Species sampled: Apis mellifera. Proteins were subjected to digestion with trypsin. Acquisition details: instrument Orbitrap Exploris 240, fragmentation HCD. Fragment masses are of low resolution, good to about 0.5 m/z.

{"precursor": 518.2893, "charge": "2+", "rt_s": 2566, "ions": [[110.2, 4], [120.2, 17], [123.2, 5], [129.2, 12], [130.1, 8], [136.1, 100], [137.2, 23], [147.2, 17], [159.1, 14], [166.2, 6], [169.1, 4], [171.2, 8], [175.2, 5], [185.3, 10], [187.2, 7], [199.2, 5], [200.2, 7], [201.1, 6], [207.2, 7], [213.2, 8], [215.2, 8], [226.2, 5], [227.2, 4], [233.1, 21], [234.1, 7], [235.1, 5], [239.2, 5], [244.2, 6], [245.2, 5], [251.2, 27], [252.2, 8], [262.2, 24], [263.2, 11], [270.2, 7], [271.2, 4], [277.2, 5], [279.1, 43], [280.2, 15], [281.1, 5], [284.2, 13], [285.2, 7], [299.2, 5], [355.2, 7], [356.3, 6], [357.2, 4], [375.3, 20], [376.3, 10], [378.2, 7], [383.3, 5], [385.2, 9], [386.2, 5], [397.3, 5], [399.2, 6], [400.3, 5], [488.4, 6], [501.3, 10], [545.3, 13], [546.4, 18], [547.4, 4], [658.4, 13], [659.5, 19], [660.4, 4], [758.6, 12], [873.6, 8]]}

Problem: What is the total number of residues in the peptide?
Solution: 9 residues in total.

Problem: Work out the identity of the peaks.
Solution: y1 +K at 147.2; y2 +D at 262.2; y3 +L at 375.3; y4 +L at 488.4; y5 +G at 545.3; y6 +L at 658.4; b2 +YD at 279.1; b3 +V at 378.2; y1-H2O at 129.2; y2-H2O at 244.2; a2 at 251.2

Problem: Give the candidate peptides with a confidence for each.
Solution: YDVLGLLDK (prob. 99%)

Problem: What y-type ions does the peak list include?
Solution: y1, y2, y3, y4, y5 and y6.